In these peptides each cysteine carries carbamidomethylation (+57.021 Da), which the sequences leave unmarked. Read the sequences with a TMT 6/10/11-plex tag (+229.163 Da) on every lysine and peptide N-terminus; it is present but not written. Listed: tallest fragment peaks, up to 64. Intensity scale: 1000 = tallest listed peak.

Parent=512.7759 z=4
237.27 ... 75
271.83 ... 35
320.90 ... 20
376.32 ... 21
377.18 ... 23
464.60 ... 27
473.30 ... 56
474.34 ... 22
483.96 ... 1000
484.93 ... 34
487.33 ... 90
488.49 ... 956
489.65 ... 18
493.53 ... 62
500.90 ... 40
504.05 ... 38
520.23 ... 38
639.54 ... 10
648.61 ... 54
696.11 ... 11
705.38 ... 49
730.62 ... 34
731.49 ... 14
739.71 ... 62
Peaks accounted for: 376.32 y1, 473.30 y2, 237.27 y2++, 377.18 y4++, 500.90 b6++, 648.61 b9++, 271.83 y3-H3PO4++, 739.71 b11-H3PO4++, 488.49 prec-H3PO4++++, 474.34 y2 13C
Likeliest peptide: RLEDEQPPTLS(+79.97)PK (0.90)
Modified residues: phosphorylation on S11; Calculated monoisotopic mass: 2047.0757 Da; Precursor error: -0.6 ppm; Matched intensity: 48%; Bonds covered: 4 of 12; Source protein: Calcium-activated potassium channel subunit alpha-1 (Kcnma1, Q08460); Residues: 701-713

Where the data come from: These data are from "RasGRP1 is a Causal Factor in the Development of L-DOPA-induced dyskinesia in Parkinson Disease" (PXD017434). Species of origin: Mus musculus. Conditions of this sample: material: striatum; treatment: L-DOPA; extract: phosphopeptide enrichment (Fe-NTA). Digestion of the proteins employed trypsin. Fragmentation: CID; instrument: Orbitrap Fusion. Fragments were measured at unit resolution, so match them within 0.5 m/z.